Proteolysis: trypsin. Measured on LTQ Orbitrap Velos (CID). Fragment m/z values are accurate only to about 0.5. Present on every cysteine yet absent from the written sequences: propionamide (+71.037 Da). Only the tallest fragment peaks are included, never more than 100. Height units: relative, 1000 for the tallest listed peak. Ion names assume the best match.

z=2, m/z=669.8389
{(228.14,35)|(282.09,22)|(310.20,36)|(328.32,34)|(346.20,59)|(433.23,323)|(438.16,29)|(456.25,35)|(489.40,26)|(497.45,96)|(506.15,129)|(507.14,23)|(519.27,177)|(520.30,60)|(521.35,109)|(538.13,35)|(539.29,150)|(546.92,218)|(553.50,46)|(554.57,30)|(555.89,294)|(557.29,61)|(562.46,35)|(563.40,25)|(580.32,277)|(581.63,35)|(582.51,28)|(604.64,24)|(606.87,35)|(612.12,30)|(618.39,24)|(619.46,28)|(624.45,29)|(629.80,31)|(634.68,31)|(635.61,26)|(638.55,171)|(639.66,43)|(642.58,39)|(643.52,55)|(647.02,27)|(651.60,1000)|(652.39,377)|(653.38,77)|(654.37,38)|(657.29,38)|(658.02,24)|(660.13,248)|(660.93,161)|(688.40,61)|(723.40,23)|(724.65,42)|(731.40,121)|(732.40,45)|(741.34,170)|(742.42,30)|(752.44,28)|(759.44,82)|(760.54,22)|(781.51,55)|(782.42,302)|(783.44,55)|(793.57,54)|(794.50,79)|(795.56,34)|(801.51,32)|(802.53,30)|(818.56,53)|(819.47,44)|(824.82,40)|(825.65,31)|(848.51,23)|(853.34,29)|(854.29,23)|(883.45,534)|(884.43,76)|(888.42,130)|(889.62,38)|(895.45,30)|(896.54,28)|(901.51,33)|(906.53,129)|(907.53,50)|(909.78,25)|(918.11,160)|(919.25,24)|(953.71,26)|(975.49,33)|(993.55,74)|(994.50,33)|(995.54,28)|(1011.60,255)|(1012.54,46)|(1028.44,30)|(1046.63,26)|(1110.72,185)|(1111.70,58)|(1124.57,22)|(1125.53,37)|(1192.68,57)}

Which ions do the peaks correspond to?
310.20: b3-18, 346.20: y3, 433.23: y4, 456.25: b4, 497.45: y9-18(2+), 539.29: b5-18, 546.92: y10-18(2+), 555.89: y10(2+), 557.29: b5, 580.32: y5, 651.60: y6, 688.40: b6, 731.40: a7, 741.34: b7-18, 759.44: b7, 760.54: b7 13C, 782.42: y7, 783.44: y7 13C, 883.45: y8, 884.43: y8 13C, 888.42: b8-18, 889.62: b8-18 13C, 906.53: b8, 907.53: b8 13C, 975.49: b9-18, 1011.60: y9, 1012.54: y9 13C, 1046.63: b10-18, 1110.72: y10, 1111.70: y10 13C

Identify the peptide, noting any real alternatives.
{"EVVQTMAFSAQK": "99%"}

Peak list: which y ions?
y3, y4, y5, y6, y7, y8, y9 and y10.

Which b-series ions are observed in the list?
b4, b5, b6, b7 and b8.